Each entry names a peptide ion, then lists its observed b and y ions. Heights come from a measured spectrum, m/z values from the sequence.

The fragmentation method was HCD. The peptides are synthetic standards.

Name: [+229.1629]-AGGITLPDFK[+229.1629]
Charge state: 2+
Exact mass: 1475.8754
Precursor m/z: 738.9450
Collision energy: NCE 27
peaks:
301.207 : 20 b1
358.229 : 7 b2
376.276 : 12 y1
415.250 : 8 b3
523.344 : 100 y2
528.334 : 24 b4
629.382 : 19 b5
638.371 : 1 y3
735.424 : 46 y4
742.466 : 36 b6
848.508 : 6 y5
949.556 : 10 y6
954.546 : 33 b8
1062.640 : 1 y7
1101.614 : 2 b9
1119.661 : 2 y8
1176.683 : 4 y9

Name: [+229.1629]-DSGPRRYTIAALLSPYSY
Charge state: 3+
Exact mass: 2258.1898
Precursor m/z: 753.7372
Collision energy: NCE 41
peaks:
182.081 : 77 y1
269.113 : 60 y2
345.197 : 47 b1
432.177 : 4 y3
432.229 : 4 b2
449.756 : 5 b6 2+
489.251 : 4 b3
529.229 : 8 y4
581.812 : 4 b8 2+
638.354 : 9 b9 2+
673.873 : 43 b10 2+
709.391 : 100 b11 2+
742.405 : 8 b5
765.933 : 73 b12 2+
822.475 : 22 b13 2+
865.991 : 16 b14 2+
914.518 : 5 b15 2+

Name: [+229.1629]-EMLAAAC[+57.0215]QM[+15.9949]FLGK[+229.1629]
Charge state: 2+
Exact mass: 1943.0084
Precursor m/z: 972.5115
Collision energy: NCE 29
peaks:
359.213 : 58 b1
376.276 : 37 y1
433.297 : 100 y2
490.253 : 60 b2
546.381 : 33 y3
603.337 : 84 b3
674.374 : 97 b4
693.450 : 28 y4
745.412 : 81 b5
816.449 : 57 b6
840.485 : 13 y5
968.544 : 10 y6
976.479 : 20 b7
1104.538 : 13 b8
1128.574 : 20 y7
1199.611 : 24 y8
1251.573 : 5 b9
1270.649 : 18 y9
1341.686 : 16 y10
1398.642 : 5 b10
1511.726 : 7 b11
1585.810 : 3 y12

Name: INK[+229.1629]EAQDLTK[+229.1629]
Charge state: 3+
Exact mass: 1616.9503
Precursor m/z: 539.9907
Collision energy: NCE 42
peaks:
228.134 : 14 b2
293.200 : 20 b3 2+
357.721 : 2 b4 2+
376.276 : 67 y1
393.240 : 1 b5 2+
477.323 : 100 y2
585.392 : 12 b3
590.407 : 43 y3
695.919 : 3 y8 2+
705.434 : 42 y4
714.435 : 18 b4
752.940 : 2 y9 2+
785.472 : 9 b5
833.493 : 13 y5
904.530 : 5 y6
913.530 : 2 b6
1028.557 : 3 b7

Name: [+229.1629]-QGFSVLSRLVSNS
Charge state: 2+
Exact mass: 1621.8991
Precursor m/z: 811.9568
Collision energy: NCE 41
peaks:
220.093 : 12 y2
307.125 : 6 y3
358.229 : 74 b1
415.250 : 38 b2
552.822 : 34 b8 2+
562.319 : 38 b3
649.351 : 66 b4
658.898 : 7 b10 2+
675.378 : 12 y6
702.414 : 14 b11 2+
748.419 : 100 b5
759.435 : 18 b12 2+
762.410 : 12 y7
861.503 : 44 b6
875.495 : 11 y8
948.535 : 17 b7
974.563 : 11 y9
1061.595 : 12 y10
1208.663 : 9 y11
1265.685 : 33 y12

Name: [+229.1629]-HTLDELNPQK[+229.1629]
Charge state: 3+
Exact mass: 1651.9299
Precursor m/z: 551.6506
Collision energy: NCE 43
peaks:
184.118 : 3 b1 2+
234.642 : 9 b2 2+
291.184 : 4 b3 2+
301.197 : 38 y3 2+
348.698 : 68 b4 2+
367.229 : 47 b1
376.276 : 100 y1
413.219 : 21 b5 2+
468.277 : 47 b2
469.761 : 2 b6 2+
504.334 : 60 y2
581.361 : 16 b3
601.387 : 85 y3
696.388 : 70 b4
715.430 : 5 y4
825.430 : 48 b5
938.514 : 4 b6
1052.557 : 3 b7

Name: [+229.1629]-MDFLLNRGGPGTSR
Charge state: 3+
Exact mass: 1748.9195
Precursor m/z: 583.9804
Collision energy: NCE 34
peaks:
175.119 : 33 y1
259.140 : 8 y5 2+
262.151 : 4 y2
287.651 : 2 y6 2+
361.211 : 6 b1
363.199 : 3 y3
394.212 : 5 y8 2+
420.220 : 3 y4
451.234 : 3 y9 2+
476.238 : 57 b2
507.776 : 6 y10 2+
517.273 : 13 y5
560.313 : 23 b7 2+
574.294 : 13 y6
588.823 : 5 b8 2+
617.334 : 7 b9 2+
623.306 : 31 b3
631.316 : 43 y7
637.852 : 100 y12 2+
694.371 : 14 b11 2+
695.365 : 20 y13 2+
736.390 : 46 b4
744.895 : 17 b12 2+
788.411 : 24 b13 2+
849.474 : 11 b5

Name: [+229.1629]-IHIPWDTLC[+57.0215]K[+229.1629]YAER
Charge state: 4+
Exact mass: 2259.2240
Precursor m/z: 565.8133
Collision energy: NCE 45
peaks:
175.119 : 23 y1
240.660 : 7 b2 2+
304.162 : 2 y2
343.254 : 82 b1
375.199 : 3 y3
448.264 : 2 y5 2+
480.313 : 100 b2
528.279 : 6 y6 2+
538.262 : 4 y4
584.821 : 5 y7 2+
593.397 : 12 b3
635.345 : 17 y8 2+
692.858 : 13 y9 2+
785.898 : 10 y10 2+
834.424 : 3 y11 2+
895.520 : 2 y5
1055.551 : 4 y6
1168.635 : 2 y7
1269.682 : 2 y8
1384.709 : 3 y9

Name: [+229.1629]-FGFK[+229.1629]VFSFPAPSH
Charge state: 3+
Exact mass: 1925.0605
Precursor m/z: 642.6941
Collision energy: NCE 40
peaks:
156.077 : 100 y1
243.109 : 26 y2
340.162 : 32 y3
377.239 : 6 b1
411.199 : 3 y4
434.260 : 3 b2
469.797 : 20 b4 2+
508.251 : 3 y5
519.331 : 23 b5 2+
581.328 : 3 b3
592.865 : 27 b6 2+
636.381 : 63 b7 2+
709.915 : 34 b8 2+
758.442 : 5 b9 2+
793.960 : 7 b10 2+
938.586 : 2 b4
1037.655 : 2 b5
1184.723 : 1 b6
1271.755 : 2 b7

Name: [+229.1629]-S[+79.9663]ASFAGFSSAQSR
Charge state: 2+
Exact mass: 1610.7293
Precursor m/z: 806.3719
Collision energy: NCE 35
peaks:
175.119 : 100 y1
262.151 : 23 y2
390.210 : 9 y3
397.169 : 62 b1
461.247 : 19 y4
548.279 : 18 y5
635.311 : 26 y6
702.306 : 8 b4
773.343 : 20 b5
782.379 : 20 y7
830.365 : 27 b6
839.401 : 67 y8
910.438 : 46 y9
1057.506 : 33 y10
1144.538 : 44 y11
1215.575 : 41 y12

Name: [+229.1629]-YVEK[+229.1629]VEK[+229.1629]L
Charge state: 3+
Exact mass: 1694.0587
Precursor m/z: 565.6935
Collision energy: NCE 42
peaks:
132.102 : 4 y1
393.234 : 100 b1
489.360 : 61 y2
489.805 : 35 b4 2+
492.302 : 49 b2
537.868 : 34 y5 2+
539.339 : 24 b5 2+
602.389 : 33 y6 2+
603.860 : 35 b6 2+
618.402 : 58 y3
621.345 : 56 b3
651.924 : 54 y7 2+
717.471 : 42 y4